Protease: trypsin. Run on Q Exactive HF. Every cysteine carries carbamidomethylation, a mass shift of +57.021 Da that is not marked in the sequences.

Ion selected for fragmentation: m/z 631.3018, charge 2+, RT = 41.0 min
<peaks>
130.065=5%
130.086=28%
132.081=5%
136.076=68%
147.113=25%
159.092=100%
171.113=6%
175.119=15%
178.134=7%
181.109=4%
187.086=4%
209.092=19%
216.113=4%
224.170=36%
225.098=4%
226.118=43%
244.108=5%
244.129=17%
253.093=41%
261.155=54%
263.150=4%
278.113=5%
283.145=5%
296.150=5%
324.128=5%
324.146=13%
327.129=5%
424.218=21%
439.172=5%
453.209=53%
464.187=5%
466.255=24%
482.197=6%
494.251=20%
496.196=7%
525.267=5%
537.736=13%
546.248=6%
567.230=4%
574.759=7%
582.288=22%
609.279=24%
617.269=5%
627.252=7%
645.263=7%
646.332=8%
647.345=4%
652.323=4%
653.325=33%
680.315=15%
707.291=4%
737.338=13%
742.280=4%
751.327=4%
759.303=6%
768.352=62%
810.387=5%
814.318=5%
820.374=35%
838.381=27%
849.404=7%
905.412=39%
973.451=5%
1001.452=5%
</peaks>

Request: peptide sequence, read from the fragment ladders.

Precursor neutral mass is 1260.589 Da (m/z 631.3018, charge state 2+).

y ladder, starting at 19.018 for water plus a proton, read from the C-terminus:
y1 147.113: +128.095 = K
y2 261.155: +114.042 = N
y3 424.218: +163.063 = Y
y4 525.267: +101.049 = T
y5 582.288: +57.021 = G
y6 653.325: +71.037 = A
y7 768.352: +115.027 = D
y8 905.412: +137.060 = H
End of the y ladder to MH+: 356.18 = a stretch of undetermined residues

Starting from a proton (1.007), the b series reads from the N-terminus:
b2 171.113: +170.106 = a gap that fits A + V, or G + L/I (order open)
b4 494.251: +323.138 = a gap that fits H + W (order open)
b5 609.279: +115.028 = D
b6 680.315: +71.036 = A
b7 737.338: +57.023 = G
b8 838.381: +101.043 = T
b9 1001.452: +163.071 = Y
Taking water and the last b ion from MH+ leaves 242.13 = a gap that fits E + L/I, or K + N (order open)

From b 171.113, y 905.412 and the neutral mass: 186.08 = W

These steps get as far as [170.106 Da]WHDAGTYNK, leaving the gaps open.

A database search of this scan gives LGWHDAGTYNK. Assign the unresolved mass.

170.106 Da is LG, whose residues add up to 170.106.
Total: 1260.589 Da calculated, 1260.589 Da from the precursor.

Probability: 0.99
Peak labels: 130.086: y1-NH3; 136.076: immonium Y; 147.113: y1; 159.092: immonium W; 171.113: b2; 216.113: int(GW-CO); 225.098: int(HD-CO); 244.108: int(GW); 244.129: y2-NH3; 253.093: int(HD); 261.155: y2; 278.113: int(YN); 296.150: int(WH-CO); 324.128: int(HDA); 324.146: int(WH); 424.218: y3; 439.172: int(WHD); 453.209: y8²⁺; 466.255: a4; 494.251: b4; 496.196: int(GWHD); 525.267: y4; 537.736: y9-NH3²⁺; 546.248: y9²⁺; 574.759: y10²⁺; 582.288: y5; 609.279: b5; 652.323: a6; 653.325: y6; 680.315: b6; 737.338: b7; 751.327: y7-NH3; 768.352: y7; 810.387: a8; 820.374: b8-H2O; 838.381: b8; 905.412: y8; 973.451: a9; 1001.452: b9